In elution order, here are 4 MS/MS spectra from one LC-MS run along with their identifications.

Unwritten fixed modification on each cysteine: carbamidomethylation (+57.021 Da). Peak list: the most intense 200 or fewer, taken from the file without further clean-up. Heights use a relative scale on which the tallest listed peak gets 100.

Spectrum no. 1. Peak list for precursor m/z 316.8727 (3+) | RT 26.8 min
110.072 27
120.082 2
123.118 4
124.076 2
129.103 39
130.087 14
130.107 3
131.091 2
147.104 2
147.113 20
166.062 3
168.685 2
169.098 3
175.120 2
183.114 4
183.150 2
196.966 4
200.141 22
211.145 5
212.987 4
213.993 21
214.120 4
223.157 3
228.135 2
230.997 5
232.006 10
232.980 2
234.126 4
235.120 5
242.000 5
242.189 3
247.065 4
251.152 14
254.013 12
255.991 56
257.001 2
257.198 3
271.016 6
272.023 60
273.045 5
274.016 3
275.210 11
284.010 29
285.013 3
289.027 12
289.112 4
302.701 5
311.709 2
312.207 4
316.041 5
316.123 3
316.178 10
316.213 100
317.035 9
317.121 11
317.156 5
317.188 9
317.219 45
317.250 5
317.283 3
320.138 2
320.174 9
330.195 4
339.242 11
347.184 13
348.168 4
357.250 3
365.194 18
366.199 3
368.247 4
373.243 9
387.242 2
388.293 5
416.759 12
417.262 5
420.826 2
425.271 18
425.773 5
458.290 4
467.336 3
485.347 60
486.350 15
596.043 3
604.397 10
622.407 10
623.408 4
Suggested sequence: VNLHPLKK
Chance of being right: 0.99
Ion assignments:
mz,ion
110.07,imm(H)
129.10,y1-H2O
130.09,y1-NH3
130.11,y1-H2O 13C
131.09,y1-NH3 13C
147.11,y1
214.12,b2
257.20,y2-H2O
275.21,y2
311.71,y5^2
339.24,internal PLK
365.19,internal NLH
366.20,internal NLH 13C
368.25,y6^2
388.29,y3
416.76,y7-NH3^2
417.26,y7-NH3^2 13C
425.27,y7^2
425.77,y7^2 13C
467.34,y4-H2O
485.35,y4
486.35,y4 13C
622.41,y5
623.41,y5 13C

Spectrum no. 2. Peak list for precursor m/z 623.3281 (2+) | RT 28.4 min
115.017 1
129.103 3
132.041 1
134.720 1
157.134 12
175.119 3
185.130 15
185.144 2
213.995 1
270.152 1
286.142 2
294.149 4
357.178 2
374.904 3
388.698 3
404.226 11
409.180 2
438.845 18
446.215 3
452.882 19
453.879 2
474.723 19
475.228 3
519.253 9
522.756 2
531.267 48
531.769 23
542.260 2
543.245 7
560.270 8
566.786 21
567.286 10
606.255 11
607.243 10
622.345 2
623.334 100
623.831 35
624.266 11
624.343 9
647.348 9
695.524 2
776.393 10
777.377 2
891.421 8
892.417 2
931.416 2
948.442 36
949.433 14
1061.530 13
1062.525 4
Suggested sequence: LAIGDEKDQTR
Chance of being right: 0.99
Ion assignments:
mz,ion
157.13,a2
175.12,y1
185.13,b2
286.14,internal IGD
357.18,internal AIGD
388.70,y6^2
404.23,y3
446.22,y7^2
474.72,y8^2
475.23,y8^2 13C
519.25,y4
522.76,y9-NH3^2
531.27,y9^2
531.77,y9^2 13C
566.79,y10^2
567.29,y10^2 13C
647.35,y5
776.39,y6
891.42,y7
892.42,y7 13C
931.42,y8-NH3
948.44,y8
1061.53,y9
1062.53,y9 13C

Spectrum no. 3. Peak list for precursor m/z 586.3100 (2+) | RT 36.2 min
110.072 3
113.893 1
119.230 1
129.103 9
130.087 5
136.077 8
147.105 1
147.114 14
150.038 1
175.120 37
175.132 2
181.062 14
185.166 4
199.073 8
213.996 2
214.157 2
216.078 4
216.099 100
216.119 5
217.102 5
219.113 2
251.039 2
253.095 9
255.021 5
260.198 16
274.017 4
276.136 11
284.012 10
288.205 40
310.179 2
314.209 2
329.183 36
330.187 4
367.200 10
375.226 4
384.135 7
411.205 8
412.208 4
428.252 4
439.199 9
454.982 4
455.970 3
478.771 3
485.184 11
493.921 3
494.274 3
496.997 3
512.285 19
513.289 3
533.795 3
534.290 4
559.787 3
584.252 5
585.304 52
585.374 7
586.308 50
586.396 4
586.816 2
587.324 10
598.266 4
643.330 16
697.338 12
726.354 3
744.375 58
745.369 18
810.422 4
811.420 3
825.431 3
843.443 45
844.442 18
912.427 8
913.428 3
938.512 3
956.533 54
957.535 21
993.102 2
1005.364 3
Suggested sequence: SQLVTMHDLK
Chance of being right: 0.90
Ion assignments:
mz,ion
110.07,imm(H)
129.10,y1-H2O
130.09,y1-NH3
147.11,y1
199.07,b2-NH3
216.10,b2
217.10,b2 13C
253.10,internal HD
260.20,y2
314.21,internal LVT
329.18,b3
330.19,b3 13C
375.23,y3
384.14,internal MHD
428.25,b4
478.77,y8^2
485.18,internal TMHD
494.27,y4-H2O
512.29,y4
513.29,y4 13C
533.80,y9-H2O^2
643.33,y5
744.38,y6
825.43,y7-H2O
843.44,y7
844.44,y7 13C
912.43,b8
913.43,b8 13C
938.51,y8-H2O
956.53,y8
957.54,y8 13C

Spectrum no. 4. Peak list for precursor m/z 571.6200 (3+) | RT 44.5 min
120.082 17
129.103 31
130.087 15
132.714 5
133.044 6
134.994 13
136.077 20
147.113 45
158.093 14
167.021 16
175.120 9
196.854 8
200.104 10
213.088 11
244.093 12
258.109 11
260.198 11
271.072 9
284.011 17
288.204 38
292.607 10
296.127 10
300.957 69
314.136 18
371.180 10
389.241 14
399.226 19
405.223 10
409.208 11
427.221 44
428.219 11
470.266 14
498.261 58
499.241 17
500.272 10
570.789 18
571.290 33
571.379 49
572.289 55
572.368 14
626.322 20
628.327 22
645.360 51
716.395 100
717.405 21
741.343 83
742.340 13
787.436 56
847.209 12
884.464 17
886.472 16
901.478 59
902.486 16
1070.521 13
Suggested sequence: PDTLAQDANAAQQELK
Chance of being right: 0.90
Ion assignments:
mz,ion
129.10,y1-H2O
130.09,y1-NH3
147.11,y1
200.10,internal AQ
213.09,b2
244.09,internal QD
258.11,internal QE
260.20,y2
296.13,b3-H2O
314.14,b3
389.24,y3
399.23,a4
409.21,b4-H2O
427.22,b4
428.22,internal LAQD
470.27,a5
498.26,b5
500.27,y4-NH3
626.32,b6
628.33,y5-NH3
645.36,y5
716.40,y6
717.41,y6 13C
741.34,b7
742.34,b7 13C
787.44,y7
901.48,y8
902.49,y8 13C
1070.52,y10-NH3

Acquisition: The sample comes from Homo sapiens. Fragmentation mode: HCD.